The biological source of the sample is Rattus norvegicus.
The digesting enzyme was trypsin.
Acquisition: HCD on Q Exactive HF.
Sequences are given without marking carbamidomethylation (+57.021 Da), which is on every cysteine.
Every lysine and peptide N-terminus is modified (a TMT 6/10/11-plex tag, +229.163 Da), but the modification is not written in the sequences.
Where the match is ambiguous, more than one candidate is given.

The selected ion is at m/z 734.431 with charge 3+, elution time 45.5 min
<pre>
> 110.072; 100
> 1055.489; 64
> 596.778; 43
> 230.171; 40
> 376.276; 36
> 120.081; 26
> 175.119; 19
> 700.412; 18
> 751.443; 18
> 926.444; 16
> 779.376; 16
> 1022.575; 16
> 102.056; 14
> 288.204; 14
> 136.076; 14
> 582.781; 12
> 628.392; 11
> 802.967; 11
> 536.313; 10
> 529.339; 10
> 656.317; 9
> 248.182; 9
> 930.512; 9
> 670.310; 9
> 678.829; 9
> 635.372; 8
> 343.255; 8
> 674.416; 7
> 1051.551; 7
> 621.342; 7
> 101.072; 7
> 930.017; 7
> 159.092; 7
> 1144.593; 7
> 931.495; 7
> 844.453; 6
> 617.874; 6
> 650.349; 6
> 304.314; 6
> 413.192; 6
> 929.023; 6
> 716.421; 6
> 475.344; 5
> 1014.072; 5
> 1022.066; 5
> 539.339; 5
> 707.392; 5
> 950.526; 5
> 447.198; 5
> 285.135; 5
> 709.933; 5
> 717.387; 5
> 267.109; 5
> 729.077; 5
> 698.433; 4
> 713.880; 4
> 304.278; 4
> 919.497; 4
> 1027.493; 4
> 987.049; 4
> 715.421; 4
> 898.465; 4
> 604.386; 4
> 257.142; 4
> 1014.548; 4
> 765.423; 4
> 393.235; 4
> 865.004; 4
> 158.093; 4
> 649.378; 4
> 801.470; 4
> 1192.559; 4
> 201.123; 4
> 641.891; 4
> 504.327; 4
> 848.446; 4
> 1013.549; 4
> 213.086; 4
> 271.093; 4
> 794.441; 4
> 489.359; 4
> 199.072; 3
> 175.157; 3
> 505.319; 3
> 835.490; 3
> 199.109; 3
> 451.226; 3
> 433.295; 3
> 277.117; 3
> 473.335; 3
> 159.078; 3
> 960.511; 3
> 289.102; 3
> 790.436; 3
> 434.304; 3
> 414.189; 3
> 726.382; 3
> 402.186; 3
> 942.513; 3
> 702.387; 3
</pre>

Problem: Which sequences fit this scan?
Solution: LLEDKPQIFGEQVAR, high

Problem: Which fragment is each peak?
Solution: {"imm Q": 101.072, "imm E": 102.056, "imm F": 120.081, "y1-NH3": 158.093, "y1": 175.119, "cleaved tag": 230.171, "b1": 343.255, "b5²⁺": 529.339, "b7²⁺": 641.891, "b8²⁺": 698.433, "b4": 700.412, "y11²⁺": 751.443, "b11²⁺": 865.004, "y8": 919.497, "b12²⁺": 929.023, "y14²⁺": 930.017, "y14²⁺+i": 930.512, "b14²⁺": 1014.072, "y10": 1144.593}

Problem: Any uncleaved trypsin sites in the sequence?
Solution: None.

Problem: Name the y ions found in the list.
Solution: y1, y8, y10, y11 and y14.